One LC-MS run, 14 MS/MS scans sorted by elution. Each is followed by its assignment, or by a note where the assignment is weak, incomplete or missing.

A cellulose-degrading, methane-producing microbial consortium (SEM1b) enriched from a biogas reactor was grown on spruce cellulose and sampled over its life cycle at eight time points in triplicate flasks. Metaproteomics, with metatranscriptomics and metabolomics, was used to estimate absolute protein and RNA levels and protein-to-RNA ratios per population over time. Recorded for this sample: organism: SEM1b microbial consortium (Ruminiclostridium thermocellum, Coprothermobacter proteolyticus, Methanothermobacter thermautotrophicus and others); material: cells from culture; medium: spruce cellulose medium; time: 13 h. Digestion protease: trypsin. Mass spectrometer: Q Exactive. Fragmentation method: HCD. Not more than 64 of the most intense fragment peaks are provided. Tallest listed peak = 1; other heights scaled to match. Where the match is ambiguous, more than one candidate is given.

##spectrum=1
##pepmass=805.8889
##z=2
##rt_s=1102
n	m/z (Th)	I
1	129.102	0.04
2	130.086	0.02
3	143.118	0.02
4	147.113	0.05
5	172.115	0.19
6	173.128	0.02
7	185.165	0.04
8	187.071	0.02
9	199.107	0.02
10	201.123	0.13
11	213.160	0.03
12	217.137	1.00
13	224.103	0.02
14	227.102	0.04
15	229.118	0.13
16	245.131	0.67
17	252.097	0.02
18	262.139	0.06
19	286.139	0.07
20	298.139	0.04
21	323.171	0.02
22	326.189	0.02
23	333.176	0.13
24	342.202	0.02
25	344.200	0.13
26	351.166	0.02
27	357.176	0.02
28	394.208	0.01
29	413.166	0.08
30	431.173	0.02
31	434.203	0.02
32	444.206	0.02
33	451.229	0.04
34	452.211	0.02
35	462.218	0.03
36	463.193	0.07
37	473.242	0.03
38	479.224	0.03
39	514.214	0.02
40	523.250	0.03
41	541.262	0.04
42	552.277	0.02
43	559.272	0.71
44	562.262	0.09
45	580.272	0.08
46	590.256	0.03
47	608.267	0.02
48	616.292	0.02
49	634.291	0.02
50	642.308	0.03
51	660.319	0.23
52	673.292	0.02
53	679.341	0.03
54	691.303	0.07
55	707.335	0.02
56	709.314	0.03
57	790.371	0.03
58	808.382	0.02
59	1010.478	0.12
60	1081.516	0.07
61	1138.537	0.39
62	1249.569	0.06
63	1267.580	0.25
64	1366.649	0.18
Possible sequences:
* MIVEGAN[Ammonia-loss]GPVTPEADK (0.70)
Ions assigned:
  217.137 a2
  559.272 y5
  245.131 b2
  1138.537 y12
  1267.580 y13
  660.319 y6
  1366.649 y14
  201.123 int VT
  229.118 int VE
  333.176 y3
  344.200 b3
  1010.478 y10
  413.166 int PEAD
  1081.516 y11
  286.139 int VEG
  1249.569 y13-H2O
  262.139 y2
  147.113 y1
  541.262 y11^2
  227.102 int PE
  129.102 y1-H2O
  185.165 int IV-CO
  298.139 int PEA
  213.160 int IV
  462.218 y4
  473.242 b4
  642.308 y6-H2O
  130.086 y1-NH3
  199.107 int TP
  351.166 int N[Ammonia-loss]GPV
  634.291 y13^2
  252.097 int N[Ammonia-loss]GP
  342.202 int IVE
  444.206 y4-H2O
  173.128 int VT-CO
  357.176 int VEGA
  326.189 b3-H2O
  187.071 int EG

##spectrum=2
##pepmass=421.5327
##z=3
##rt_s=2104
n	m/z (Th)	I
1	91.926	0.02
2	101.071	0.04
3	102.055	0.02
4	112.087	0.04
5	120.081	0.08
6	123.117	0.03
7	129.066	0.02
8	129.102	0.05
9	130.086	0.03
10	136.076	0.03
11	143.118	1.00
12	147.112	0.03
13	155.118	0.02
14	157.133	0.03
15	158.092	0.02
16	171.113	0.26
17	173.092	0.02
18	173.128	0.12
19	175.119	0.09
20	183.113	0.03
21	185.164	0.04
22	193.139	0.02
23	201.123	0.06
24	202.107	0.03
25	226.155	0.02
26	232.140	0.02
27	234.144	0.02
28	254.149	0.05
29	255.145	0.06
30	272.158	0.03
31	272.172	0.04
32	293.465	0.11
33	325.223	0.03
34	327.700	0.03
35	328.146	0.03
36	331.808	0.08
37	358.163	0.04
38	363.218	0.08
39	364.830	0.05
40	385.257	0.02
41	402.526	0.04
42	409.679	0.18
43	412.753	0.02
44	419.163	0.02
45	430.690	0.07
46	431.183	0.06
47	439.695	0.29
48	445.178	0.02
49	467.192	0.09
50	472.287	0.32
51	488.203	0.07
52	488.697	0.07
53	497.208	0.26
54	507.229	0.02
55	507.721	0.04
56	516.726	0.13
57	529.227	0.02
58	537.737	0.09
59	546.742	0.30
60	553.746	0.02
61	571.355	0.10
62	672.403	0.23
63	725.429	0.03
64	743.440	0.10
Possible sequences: no reliable match

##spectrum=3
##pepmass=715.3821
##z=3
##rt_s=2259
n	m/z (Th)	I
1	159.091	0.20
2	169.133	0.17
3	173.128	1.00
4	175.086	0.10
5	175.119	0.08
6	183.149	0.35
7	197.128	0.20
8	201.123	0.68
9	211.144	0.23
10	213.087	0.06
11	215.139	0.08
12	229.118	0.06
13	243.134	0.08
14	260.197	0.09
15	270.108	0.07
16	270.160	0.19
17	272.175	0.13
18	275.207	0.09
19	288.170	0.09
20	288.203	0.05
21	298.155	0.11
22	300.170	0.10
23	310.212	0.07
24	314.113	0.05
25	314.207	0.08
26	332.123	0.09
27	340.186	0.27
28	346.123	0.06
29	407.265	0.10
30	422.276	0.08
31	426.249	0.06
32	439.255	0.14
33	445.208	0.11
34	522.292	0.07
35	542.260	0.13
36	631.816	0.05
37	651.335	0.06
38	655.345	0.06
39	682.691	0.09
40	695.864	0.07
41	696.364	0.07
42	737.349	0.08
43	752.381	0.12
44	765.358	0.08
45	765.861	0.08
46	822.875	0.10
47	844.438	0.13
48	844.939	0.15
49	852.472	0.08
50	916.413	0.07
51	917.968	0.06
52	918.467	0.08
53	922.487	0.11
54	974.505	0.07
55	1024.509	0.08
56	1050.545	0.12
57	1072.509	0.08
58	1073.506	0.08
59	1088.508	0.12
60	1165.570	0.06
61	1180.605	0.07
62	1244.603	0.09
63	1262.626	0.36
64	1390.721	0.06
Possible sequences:
* VPLEW[Oxidation]IKPDGAGLTEDFIK (0.75)
Ions assigned:
  1262.626 y12
  340.186 int PLE
  197.128 b2
  159.091 immonium W
  169.133 a2
  844.939 y15-H2O^2+i
  439.255 b4
  542.260 int PLEW[Oxidation]
  844.438 y15-H2O^2
  1050.545 y10
  752.381 y6
  445.208 int LEW[Oxidation]
  922.487 y8
  407.265 y3
  1244.603 y12-H2O
  260.197 y2
  918.467 y16^2+i
  310.212 b3
  522.292 y4
  974.505 y17^2
  696.364 y13^2+i
  695.864 y13^2
  270.108 int PDG
  651.335 y5
  655.345 int PLEW[Oxidation]I
  917.968 y16^2
  1390.721 y13
  346.123 int TED
  1165.570 y11
  631.816 y12^2

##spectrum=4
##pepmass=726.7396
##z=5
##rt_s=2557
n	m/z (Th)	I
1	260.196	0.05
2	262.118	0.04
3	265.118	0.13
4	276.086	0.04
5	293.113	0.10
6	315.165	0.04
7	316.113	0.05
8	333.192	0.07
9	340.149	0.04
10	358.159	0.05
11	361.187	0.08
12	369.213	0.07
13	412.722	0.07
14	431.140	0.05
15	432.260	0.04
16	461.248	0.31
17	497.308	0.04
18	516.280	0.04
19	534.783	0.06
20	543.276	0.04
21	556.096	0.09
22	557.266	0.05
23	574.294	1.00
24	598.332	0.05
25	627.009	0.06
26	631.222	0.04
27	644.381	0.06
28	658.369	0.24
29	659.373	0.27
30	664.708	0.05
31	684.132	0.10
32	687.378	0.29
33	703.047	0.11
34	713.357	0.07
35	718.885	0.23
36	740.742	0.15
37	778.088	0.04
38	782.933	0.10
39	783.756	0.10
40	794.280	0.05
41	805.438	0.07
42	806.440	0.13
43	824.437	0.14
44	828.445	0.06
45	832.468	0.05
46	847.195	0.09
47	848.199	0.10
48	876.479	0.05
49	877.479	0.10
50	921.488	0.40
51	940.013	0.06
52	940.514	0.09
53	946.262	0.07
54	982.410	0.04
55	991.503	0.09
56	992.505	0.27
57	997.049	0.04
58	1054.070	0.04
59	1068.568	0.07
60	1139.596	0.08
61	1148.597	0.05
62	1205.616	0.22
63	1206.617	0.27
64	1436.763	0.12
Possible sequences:
* ADEDAEYVATYEIDLSQVKPTVAFPHLPSNTR and an iron(III) ion in place of three protons (+52.911 Da), position not fixed by the fragments (0.90)
Ions assigned:
  574.294 y5
  921.488 y8
  461.248 y8^2
  687.378 y6
  718.885 y13^2
  740.742 y20^3
  824.437 y7
  265.118 int TY
  1436.763 y13
  703.047 y19^3
  293.113 int YE
  782.933 y14^2
  684.132 b6
  783.756 y21^3
  940.514 y17^2+i
  847.195 b7
  1139.596 y10
  946.262 b8
  412.722 y7^2
  369.213 int PTVA
  627.009 y17^3
  940.013 y17^2
  534.783 y9^2
  832.468 y15^2
  358.159 int EID
  664.708 y18^3
  316.113 b3
  431.140 b4
  557.266 y5-NH3
  340.149 int EID-H2O
  1054.070 y19^2
  315.165 int SQV
  516.280 int PTVAF

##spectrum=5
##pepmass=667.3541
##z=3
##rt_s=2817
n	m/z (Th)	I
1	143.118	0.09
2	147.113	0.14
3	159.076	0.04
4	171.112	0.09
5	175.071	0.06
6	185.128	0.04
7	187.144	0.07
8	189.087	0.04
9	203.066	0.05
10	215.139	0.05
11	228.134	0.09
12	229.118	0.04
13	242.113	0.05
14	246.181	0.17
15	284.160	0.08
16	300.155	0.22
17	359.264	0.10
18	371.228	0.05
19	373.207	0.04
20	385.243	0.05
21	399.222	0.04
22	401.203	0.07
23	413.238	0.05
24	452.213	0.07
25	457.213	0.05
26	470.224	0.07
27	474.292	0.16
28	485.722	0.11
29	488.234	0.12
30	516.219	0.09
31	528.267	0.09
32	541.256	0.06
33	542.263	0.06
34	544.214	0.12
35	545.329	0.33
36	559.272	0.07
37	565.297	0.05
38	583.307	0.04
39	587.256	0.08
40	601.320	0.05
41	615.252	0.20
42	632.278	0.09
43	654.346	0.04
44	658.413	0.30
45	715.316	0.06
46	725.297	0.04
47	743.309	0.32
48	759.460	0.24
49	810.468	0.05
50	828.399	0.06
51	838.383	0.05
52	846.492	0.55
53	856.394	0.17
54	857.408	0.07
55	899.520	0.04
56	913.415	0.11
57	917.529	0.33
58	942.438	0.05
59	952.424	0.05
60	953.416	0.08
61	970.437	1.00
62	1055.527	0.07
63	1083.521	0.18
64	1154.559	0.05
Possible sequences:
* DSFGHAQLGGLASTLAN[Deamidated]IVK (0.99)
Ions assigned:
  970.437 b10
  846.492 y8
  545.329 y5
  917.529 y9
  743.309 b7
  658.413 y6
  759.460 y7
  300.155 int LAN[Deamidated]
  615.252 b6
  1083.521 b11
  856.394 b8
  246.181 y2
  474.292 y4
  147.113 y1
  544.214 b5
  485.722 b10^2
  913.415 b9
  359.264 y3
  228.134 int LGG
  516.219 a5
  171.112 int LG
  143.118 int LG-CO
  953.416 b10-NH3
  587.256 a6
  401.203 int TLAN[Deamidated]
  187.144 int TL-CO
  1055.527 a11
  542.263 b11^2
  175.071 a2
  828.399 a8
  715.316 a7
  215.139 int TL
  203.066 b2
  942.438 a10
  457.213 b9^2
  838.383 b8-H2O
  371.228 y7-H2O^2
  1154.559 b12
  952.424 b10-H2O
  413.238 int LAN[Deamidated]I
  725.297 b7-H2O
  899.520 y9-H2O
  159.076 int AS
  185.128 int LA
  189.087 int ST
  373.207 int LAST
  399.222 int AN[Deamidated]IV
  229.118 int N[Deamidated]I

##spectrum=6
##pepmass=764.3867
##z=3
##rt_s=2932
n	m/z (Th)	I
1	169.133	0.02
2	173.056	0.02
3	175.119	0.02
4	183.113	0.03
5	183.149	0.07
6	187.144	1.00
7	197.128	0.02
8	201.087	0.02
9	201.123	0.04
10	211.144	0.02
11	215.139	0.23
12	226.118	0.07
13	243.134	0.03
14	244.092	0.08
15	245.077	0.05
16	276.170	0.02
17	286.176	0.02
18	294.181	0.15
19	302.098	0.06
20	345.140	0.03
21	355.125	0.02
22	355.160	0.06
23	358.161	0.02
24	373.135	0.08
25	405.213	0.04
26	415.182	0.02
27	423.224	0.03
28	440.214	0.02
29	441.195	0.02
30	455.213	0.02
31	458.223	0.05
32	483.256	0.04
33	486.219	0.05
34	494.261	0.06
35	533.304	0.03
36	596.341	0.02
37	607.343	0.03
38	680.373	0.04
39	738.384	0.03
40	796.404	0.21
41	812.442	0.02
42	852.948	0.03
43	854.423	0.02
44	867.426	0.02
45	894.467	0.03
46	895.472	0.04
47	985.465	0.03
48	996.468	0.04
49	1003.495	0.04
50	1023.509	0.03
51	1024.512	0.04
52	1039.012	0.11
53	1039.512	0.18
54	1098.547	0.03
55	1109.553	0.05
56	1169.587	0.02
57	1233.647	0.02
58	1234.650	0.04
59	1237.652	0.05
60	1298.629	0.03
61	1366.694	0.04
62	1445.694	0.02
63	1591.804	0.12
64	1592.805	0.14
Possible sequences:
* TIAGDQ[Deamidated]LPQEKLEEMLAEFK (0.99)
Ions assigned:
  187.144 a2
  215.139 b2
  796.404 y13^2
  1039.512 y18^2+i
  294.181 y2
  1592.805 y13+i
  1591.804 y13
  1039.012 y18^2
  373.135 int AGDQ[Deamidated]
  244.092 int AGD
  226.118 int PQ
  183.149 int LP-CO
  302.098 int GDQ[Deamidated]
  355.160 int PQE
  494.261 y4
  458.223 b5
  245.077 int DQ[Deamidated]
  1237.652 y10
  1109.553 y9
  483.256 int PQEK
  1003.495 y17^2
  405.213 y3-H2O
  996.468 y8
  1366.694 y11
  423.224 y3
  607.343 y5
  852.948 y14^2
  738.384 y6
  243.134 int Q[Deamidated]L
  867.426 y7
  211.144 int LP
  358.161 int DQ[Deamidated]L
  173.056 int GD
  415.182 int GDQ[Deamidated]L
  286.176 b3
  440.214 b5-H2O
  197.128 b2-H2O
  455.213 int DQ[Deamidated]LP
  201.087 int AE
  596.341 int PQEKL
  276.170 y2-H2O

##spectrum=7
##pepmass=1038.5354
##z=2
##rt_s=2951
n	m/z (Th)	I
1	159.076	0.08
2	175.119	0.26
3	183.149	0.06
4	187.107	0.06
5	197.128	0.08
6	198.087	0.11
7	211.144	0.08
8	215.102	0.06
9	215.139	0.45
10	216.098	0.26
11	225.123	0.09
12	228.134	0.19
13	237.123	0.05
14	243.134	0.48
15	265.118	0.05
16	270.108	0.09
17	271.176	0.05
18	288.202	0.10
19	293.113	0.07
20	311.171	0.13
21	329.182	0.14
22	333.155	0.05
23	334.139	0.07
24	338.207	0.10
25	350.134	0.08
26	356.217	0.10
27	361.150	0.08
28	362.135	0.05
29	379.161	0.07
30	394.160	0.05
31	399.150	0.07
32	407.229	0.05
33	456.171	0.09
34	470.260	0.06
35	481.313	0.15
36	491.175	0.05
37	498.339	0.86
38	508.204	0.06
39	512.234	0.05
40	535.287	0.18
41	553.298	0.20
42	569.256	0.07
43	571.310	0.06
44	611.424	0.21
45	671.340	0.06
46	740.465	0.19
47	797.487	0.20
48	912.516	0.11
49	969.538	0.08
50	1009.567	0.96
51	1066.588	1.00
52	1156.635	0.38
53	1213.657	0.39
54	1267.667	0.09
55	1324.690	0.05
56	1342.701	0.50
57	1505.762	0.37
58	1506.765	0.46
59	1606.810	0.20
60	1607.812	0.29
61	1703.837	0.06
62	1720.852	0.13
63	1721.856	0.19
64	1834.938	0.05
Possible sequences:
* ELLNTYEFPGDE[Carbamidomethyl]IPIIR (0.35)
* ELLNTYEFPGD[Carbamidomethyl]EIPIIR (0.35)
Ions assigned (best match):
  1066.588 y9
  498.339 y4
  1342.701 y11
  243.134 b2
  1506.765 y12+i
  215.139 a2
  1213.657 y10
  1505.762 y12
  1607.812 y13+i
  175.119 y1
  216.098 int NT
  611.424 y5
  1606.810 y13
  797.487 y6
  553.298 b5-H2O
  1721.856 y14+i
  228.134 int LN
  481.313 y4-NH3
  329.182 int LNT
  311.171 int LNT-H2O
  1720.852 y14
  912.516 y7
  198.087 int NT-H2O
  356.217 b3
  288.202 y2
  338.207 b3-H2O
  456.171 int PGDE[Carbamidomethyl]
  270.108 int PGD
  225.123 b2-H2O
  211.144 int IP
  969.538 y8
  361.150 int NTY-H2O
  379.161 int NTY
  569.256 int PGDE[Carbamidomethyl]I
  293.113 int YE
  508.204 int NTYE
  183.149 int IP-CO
  571.310 b5
  470.260 b4
  1703.837 y14-NH3
  1324.690 y11-H2O
  271.176 y2-NH3
  265.118 int TY
  512.234 int DE[Carbamidomethyl]IP
  394.160 int TYE
  237.123 int TY-CO

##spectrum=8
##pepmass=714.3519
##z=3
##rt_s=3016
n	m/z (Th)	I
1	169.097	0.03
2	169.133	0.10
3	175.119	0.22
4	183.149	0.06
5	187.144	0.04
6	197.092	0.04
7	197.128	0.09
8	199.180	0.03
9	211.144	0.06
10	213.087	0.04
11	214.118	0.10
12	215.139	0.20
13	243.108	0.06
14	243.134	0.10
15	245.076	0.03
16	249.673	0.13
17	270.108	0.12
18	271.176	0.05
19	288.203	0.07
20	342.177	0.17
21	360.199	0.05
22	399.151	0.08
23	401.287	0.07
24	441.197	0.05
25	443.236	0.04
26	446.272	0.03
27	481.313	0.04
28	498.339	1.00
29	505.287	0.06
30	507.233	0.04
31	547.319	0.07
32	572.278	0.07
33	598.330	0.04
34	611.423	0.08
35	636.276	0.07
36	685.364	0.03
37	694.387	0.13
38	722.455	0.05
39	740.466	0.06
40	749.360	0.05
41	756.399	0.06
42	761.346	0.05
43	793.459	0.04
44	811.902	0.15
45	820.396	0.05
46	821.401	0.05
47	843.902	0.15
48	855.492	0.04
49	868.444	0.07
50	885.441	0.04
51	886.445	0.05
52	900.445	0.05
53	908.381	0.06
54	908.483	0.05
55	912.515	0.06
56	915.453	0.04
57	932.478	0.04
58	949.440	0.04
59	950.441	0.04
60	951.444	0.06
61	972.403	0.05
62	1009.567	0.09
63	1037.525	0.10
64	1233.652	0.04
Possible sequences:
* VNQIGTLTETLEAIEM[Oxidation]ANR plus a sodium ion in place of a proton (+21.982 Da), site not determined (0.90)
Ions assigned:
  175.119 y1
  342.177 b3
  843.902 y15^2
  811.902 y15-CH4SO^2
  214.118 b2
  572.278 y5-CH4SO
  636.276 y5
  868.444 y16-CH4SO^2
  756.399 y7-CH4SO
  900.445 y16^2
  821.401 y7+i
  360.199 y3
  749.360 y6
  820.396 y7
  886.445 y8-CH4SO+i
  885.441 y8-CH4SO
  507.233 y4
  197.092 b2-NH3
  950.441 y8+i
  443.236 y4-CH4SO
  949.440 y8
  685.364 y6-CH4SO

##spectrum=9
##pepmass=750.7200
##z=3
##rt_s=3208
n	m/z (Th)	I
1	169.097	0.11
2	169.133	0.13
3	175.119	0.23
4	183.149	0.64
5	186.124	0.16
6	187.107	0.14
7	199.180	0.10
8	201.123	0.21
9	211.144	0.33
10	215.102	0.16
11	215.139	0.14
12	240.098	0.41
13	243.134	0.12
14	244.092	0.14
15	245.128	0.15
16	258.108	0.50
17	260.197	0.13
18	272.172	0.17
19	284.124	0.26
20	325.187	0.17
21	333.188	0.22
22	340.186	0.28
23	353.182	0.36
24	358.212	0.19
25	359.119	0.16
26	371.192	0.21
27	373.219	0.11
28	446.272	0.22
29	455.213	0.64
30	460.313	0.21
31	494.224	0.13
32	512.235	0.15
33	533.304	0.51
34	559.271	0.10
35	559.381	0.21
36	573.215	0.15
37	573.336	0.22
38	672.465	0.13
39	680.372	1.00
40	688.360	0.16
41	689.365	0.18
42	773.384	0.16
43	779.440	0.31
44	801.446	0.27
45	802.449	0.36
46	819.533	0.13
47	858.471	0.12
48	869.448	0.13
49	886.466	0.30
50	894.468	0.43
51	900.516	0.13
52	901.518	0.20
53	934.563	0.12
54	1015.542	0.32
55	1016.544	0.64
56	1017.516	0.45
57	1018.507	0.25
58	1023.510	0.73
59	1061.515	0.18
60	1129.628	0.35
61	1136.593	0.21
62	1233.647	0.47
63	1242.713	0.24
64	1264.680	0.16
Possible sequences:
* EVDK[Carbamidomethyl]PFLMPIEDVFSITGR (0.65)
Ions assigned:
  680.372 y6
  1023.510 y9
  455.213 int PIED
  533.304 y5
  1233.647 y11
  1017.516 b8
  894.468 y8
  779.440 y7
  886.466 b7
  340.186 int PIE
  175.119 y1
  446.272 y4
  333.188 y3
  1136.593 y10
  201.123 a2
  358.212 int PFL
  773.384 b6
  512.235 b4-NH3
  869.448 b7-NH3
  858.471 a7

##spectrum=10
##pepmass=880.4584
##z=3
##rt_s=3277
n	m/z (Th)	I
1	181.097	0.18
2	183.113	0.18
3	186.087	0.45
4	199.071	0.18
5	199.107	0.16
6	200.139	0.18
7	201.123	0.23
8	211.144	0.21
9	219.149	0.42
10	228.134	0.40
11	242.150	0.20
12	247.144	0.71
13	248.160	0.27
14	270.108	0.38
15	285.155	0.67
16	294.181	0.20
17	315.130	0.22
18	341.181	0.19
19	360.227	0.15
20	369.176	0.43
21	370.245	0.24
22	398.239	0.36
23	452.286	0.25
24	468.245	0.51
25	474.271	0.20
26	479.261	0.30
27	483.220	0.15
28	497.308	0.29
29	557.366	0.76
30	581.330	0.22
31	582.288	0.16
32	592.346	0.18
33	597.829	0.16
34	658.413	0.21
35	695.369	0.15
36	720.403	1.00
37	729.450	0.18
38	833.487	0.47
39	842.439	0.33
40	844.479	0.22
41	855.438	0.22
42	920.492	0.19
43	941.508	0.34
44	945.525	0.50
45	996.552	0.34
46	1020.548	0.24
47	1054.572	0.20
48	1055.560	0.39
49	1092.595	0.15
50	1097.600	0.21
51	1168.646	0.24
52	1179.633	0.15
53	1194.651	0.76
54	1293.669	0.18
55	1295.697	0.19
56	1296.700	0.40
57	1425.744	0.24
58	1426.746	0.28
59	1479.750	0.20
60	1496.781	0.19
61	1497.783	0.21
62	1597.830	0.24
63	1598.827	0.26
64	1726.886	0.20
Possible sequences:
* IFINPGDVIIC[Carbamidomethyl]ESPSYLGAINAFK selected as M+1 (0.85)
Ions assigned:
  720.403 y7
  833.487 y8
  996.552 y9
  479.261 y4
  294.181 y2
  592.346 y5
  183.113 y3^2

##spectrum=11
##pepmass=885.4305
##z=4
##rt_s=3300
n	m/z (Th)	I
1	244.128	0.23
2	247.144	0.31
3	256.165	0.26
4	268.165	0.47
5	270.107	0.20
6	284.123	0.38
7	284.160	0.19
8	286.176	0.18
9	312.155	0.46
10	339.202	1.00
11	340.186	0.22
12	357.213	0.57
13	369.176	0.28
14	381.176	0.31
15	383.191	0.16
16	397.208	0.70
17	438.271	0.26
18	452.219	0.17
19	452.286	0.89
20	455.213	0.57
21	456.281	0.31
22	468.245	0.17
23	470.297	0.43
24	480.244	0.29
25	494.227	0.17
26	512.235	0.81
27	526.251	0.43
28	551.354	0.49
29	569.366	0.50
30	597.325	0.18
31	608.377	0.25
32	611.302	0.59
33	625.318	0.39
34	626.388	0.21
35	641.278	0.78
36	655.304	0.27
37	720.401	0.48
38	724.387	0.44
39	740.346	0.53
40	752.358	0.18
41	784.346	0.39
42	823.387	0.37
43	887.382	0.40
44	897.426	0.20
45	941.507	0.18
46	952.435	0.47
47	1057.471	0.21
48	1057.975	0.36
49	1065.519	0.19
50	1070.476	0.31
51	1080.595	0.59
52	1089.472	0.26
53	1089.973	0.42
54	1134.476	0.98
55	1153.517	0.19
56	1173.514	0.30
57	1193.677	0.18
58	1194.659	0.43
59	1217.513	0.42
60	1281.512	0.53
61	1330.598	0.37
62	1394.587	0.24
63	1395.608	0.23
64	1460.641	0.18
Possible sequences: no confident match

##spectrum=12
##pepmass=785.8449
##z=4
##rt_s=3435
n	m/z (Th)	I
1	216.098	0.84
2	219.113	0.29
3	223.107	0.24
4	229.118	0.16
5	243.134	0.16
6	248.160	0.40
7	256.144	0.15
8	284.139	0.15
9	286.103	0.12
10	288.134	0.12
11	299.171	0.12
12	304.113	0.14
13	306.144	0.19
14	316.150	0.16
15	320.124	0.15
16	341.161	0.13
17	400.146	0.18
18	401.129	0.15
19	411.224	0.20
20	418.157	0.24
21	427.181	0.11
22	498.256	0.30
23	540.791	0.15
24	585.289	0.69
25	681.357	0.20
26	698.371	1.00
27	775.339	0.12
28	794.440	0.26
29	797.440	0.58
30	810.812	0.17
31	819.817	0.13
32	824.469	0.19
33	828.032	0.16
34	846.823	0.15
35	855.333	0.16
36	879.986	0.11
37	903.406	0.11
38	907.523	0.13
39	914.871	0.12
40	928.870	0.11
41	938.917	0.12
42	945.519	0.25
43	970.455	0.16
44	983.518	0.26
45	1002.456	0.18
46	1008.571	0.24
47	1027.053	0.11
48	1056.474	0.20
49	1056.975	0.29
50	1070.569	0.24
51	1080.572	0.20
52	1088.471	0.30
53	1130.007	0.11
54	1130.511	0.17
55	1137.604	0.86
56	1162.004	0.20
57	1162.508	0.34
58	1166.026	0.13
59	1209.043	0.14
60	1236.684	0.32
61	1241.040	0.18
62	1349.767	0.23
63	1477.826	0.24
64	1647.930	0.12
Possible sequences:
* NTSDIESAFGDGAYATAFM[Oxidation]GPWVISSYTK + a potassium ion in place of a proton (+37.956 Da) (site open) (0.90)
Ions assigned:
  698.371 y6
  216.098 b2
  585.289 y5
  797.440 y7
  248.160 y2
  1162.508 y21^2+i
  498.256 y4
  1088.471 y20^2
  219.113 int AF
  1056.975 y20-CH4SO^2+i
  983.518 y8
  418.157 b4
  1162.004 y21^2
  1056.474 y20-CH4SO^2
  411.224 y3
  1080.572 y9
  306.144 int SAF
  1241.040 y23^2
  400.146 b4-H2O
  1130.511 y21-CH4SO^2+i
  316.150 int SDI
  243.134 int IE
  229.118 int DI
  540.791 y9^2
  284.139 y5-H2O^2
  401.129 b4-NH3
  304.113 int TSD
  1209.043 y23-CH4SO^2
  341.161 int GPW
  286.103 b3-NH3
  288.134 int SAF-H2O
  1130.007 y21-CH4SO^2

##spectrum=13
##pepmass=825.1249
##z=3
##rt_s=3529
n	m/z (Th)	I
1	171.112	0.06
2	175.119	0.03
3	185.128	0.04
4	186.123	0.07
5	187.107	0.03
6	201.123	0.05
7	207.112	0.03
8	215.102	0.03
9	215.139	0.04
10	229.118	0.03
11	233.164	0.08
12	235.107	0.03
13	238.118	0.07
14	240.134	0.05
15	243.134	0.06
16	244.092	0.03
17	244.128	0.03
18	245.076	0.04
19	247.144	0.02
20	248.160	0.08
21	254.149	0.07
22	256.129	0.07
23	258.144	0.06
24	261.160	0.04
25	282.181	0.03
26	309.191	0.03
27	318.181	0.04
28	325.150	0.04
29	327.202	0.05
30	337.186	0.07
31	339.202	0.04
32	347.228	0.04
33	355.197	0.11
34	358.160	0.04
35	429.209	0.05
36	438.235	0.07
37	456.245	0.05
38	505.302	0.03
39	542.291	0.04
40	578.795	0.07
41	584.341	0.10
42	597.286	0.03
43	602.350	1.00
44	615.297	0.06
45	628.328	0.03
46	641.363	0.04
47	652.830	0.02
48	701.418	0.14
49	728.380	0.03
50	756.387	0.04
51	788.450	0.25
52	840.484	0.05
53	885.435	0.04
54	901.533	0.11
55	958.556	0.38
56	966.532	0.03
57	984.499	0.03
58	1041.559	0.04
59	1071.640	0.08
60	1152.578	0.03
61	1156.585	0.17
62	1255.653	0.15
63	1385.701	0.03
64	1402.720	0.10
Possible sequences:
* GTLEDVIK[Carbamidomethyl]GADVFIGLSVPGTVTK (0.70)
Ions assigned:
  602.350 y6
  958.556 y10
  788.450 y8
  1156.585 b11
  1255.653 b12
  701.418 y7
  901.533 y9
  355.197 int VPGT
  584.341 y6-H2O
  1402.720 b13
  233.164 int FI-CO
  1071.640 y11
  248.160 y2
  578.795 b11^2
  256.129 int PGT
  254.149 b3-H2O
  238.118 int PGT-H2O
  171.112 int IG
  615.297 b6
  258.144 int GLS
  243.134 int LE
  240.134 int GLS-H2O
  456.245 int PGTVT
  201.123 int LS
  429.209 int K[Carbamidomethyl]GAD
  215.139 int TL
  261.160 int FI
  318.181 int FIG
  347.228 y3
  358.160 int LED
  245.076 int ED
  1041.559 b10
  728.380 b7
  244.092 int GAD
  597.286 b6-H2O
  187.107 int SV
  1385.701 b13-NH3
  505.302 y5
  628.328 b12^2
  215.102 int DV
  247.144 int VF

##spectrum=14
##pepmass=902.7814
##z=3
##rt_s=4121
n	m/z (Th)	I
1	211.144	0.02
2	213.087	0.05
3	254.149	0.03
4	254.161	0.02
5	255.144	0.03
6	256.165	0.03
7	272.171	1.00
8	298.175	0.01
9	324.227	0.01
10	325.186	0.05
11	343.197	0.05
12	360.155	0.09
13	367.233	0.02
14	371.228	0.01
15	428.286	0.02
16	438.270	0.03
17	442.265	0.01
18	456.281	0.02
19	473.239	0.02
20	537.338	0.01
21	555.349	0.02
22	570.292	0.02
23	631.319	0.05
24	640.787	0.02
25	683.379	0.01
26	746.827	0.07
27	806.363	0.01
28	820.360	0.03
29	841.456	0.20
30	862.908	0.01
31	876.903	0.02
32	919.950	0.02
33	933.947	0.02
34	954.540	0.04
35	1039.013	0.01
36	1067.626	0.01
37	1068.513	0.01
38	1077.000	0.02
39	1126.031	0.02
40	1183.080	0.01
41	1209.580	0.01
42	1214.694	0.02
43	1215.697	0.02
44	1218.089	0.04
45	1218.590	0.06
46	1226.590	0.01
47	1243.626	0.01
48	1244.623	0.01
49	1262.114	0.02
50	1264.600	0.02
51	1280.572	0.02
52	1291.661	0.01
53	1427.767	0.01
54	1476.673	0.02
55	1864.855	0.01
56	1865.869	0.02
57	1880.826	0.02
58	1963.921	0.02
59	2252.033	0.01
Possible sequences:
* AIASLVSDEELNPDFILPLPFDPR with a calcium ion in place of two protons (+37.947 Da) (unlocalised) (0.40)
Ions assigned:
  272.171 y2
  841.456 y7
  360.155 int PDF
  325.186 b4-H2O
  631.319 y5
  343.197 b4
  213.087 int PD
  954.540 y8
  438.270 b5-H2O
  255.144 y2-NH3
  256.165 b3
  456.281 b5
  1126.031 y19^2
  254.161 y2-H2O
  1865.869 b17
  1215.697 y10+i
  570.292 int PLPFD
  1280.572 b12
  1214.694 y10
  428.286 a5
  555.349 b6
  211.144 int LP
  473.239 int PDFI
  1067.626 y9
  371.228 int ASLV
  683.379 int PDFILP
  537.338 b6-H2O
  324.227 int ILP